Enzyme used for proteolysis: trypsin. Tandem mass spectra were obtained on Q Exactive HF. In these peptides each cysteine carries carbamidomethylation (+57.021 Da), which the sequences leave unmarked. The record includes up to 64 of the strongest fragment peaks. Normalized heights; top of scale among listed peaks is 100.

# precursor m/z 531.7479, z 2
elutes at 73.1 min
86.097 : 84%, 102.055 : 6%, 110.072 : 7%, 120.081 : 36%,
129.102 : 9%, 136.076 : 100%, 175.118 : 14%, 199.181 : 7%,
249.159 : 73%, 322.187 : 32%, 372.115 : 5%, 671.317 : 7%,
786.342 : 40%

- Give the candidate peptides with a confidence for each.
  YIDFSDFR
Confidence: 0.99

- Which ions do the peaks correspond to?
  imm L/I	86.097
imm F	120.081
imm Y	136.076
y1	175.118
a2	249.159
y2	322.187
y5	671.317
y6	786.342

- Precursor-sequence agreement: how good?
  From the calculated m/z, 531.7482, an error of -0.5 ppm follows.

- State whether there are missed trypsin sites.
  Zero missed sites.

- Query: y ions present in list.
  y1, y2, y5 and y6.